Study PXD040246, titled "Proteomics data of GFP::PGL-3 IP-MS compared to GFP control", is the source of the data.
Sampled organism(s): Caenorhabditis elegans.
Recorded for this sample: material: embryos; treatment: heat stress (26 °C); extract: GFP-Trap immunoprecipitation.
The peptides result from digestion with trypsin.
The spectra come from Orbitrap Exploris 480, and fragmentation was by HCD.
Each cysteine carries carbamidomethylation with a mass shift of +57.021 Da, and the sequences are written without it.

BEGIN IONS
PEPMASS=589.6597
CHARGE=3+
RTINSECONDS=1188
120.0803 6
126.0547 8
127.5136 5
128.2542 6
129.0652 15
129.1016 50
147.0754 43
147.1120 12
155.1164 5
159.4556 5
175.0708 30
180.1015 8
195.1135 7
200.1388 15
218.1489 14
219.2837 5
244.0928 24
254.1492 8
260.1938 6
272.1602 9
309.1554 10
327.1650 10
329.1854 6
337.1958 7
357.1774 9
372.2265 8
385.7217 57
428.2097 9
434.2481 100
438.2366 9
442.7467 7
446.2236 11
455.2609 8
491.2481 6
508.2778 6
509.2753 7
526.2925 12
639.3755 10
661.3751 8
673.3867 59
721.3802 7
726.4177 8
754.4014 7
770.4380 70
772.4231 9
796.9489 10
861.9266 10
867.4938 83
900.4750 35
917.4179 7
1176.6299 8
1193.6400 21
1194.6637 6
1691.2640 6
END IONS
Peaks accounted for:
mz,ion
434.2481,y8^2+
867.4938,y8
770.4380,y7
673.3867,y6
385.7217,y7^2+
129.1016,y1-H2O
147.0754,a2
900.4750,b9
175.0708,b2
244.0928,b3-H2O
1193.6400,y11
200.1388,internal-AK
147.1120,y1
446.2236,b5
309.1554,internal-PTQ-H2O
327.1650,internal-PTQ
796.9489,y15^2+
357.1774,b4-H2O
772.4231,b8
272.1602,internal-SLA
428.2097,b5-H2O
254.1492,internal-SLA-H2O
661.3751,y12^2+
1176.6299,y11-NH3
455.2609,internal-KPTQ
337.1958,y6^2+
195.1135,internal-PP
260.1938,y2
Match: SSSLAKPTQPPPSTQIK
Probability correct: 0.99
Mods: none
Chemical formula: C77H131N21O26
Calculated mass: 1765.9574 Da
Explained intensity: 79%
Bond coverage: 9 of 16
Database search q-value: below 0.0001
From protein: RNA polymerase-associated protein RTF1 homolog (rtfo-1, G5EBY0)
Location: 528-544
Neutral mass: 1765.957 Da
Order not shown by the fragments: S3-A5, P7-T8, P12-Q15